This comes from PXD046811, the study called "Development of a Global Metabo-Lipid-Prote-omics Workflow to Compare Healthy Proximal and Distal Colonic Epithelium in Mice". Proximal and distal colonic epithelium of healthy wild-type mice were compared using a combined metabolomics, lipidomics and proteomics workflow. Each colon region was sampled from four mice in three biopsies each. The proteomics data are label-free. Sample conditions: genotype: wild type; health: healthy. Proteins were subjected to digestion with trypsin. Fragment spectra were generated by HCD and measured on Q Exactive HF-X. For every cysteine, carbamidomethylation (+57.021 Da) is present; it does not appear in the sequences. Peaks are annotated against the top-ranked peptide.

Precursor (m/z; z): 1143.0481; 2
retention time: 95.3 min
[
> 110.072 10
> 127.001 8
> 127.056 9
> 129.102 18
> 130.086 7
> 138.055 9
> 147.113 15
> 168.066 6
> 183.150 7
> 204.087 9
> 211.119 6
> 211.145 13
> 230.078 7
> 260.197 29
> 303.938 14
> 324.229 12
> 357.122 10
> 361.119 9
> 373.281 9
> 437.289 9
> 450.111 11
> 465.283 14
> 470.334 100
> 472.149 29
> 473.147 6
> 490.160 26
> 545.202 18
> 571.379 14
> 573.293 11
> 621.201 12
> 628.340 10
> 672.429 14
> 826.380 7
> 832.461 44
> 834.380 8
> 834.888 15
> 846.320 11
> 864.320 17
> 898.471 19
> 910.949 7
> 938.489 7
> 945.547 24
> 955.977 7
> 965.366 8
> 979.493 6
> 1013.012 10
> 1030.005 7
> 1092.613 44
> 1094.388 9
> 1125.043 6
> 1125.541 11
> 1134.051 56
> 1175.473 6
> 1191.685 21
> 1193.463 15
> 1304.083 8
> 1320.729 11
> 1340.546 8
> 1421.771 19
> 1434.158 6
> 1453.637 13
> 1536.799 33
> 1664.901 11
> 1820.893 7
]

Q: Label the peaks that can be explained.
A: 129.102: y1-H2O, 130.086: y1-NH3, 147.113: y1, 183.150: internal PL-CO, 211.145: internal PL, 230.078: internal ND, 260.197: y2, 324.229: internal PLL, 357.122: b3-H2O, 361.119: internal MND, 373.281: y3, 470.334: y4, 472.149: b4-H2O, 490.160: b4, 571.379: y5, 621.201: b5, 672.429: y6, 832.461: y7, 846.320: b7-H2O, 864.320: b7, 898.471: y15++, 945.547: y8, 955.977: y16++, 965.366: b8, 1013.012: y17++, 1092.613: y9, 1134.051: prec-H2O++, 1175.473: b10-H2O, 1191.685: y10, 1320.729: y11, 1340.546: b11, 1421.771: y12, 1453.637: b12, 1536.799: y13, 1664.901: y14

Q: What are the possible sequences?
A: EMNDMKDTEVFICTTPLLK, 0.99

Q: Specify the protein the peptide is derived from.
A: 5'(3')-deoxyribonucleotidase, cytosolic type (Nt5c, Q9JM14), residues 88 to 106.

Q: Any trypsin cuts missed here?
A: No cut occurred after K6, so the count is 1.